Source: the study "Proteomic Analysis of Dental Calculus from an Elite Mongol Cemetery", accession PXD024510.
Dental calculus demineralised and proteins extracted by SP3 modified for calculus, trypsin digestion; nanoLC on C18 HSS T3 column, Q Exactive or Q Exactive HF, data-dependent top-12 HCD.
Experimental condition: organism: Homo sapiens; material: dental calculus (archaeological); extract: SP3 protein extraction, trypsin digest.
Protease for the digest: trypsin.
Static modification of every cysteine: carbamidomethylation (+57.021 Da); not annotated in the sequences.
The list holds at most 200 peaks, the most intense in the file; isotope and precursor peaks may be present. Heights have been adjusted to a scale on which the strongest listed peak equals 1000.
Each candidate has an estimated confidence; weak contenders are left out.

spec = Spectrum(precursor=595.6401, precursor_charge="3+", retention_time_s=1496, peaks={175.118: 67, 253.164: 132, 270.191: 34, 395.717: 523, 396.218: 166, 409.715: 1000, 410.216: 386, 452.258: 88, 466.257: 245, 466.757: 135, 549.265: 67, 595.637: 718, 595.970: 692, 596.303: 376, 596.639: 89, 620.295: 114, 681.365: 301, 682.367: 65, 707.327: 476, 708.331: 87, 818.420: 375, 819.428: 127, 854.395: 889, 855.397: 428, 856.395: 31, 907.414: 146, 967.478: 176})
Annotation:
175.118,y1
253.164,b2-NH3
270.191,b2
409.715,b7 2+
410.216,b7 2+ M+1
466.257,b8 2+
466.757,b8 2+ M+1
549.265,y5
595.637,p 3+
595.970,p 3+ M+1
596.303,p 3+ M+2
596.639,p 3+ M+3
620.295,y6
681.365,b6
682.367,b6 M+1
707.327,y7
708.331,y7 M+1
818.420,b7
819.428,b7 M+1
854.395,y8
855.397,y8 M+1
856.395,y8 M+2
967.478,y9
Putative IDs:
1. IRPGQEHIFSASTGQ[Deamidated]R - 95%
Mods: deamidation on Q15
Precursor error: +1.1 ppm
Share of listed intensity explained: 88%
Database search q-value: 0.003
Precursor neutral mass: 1783.898 Da
Order not shown by the fragments: I1-R2, P3-E6, S12-Q15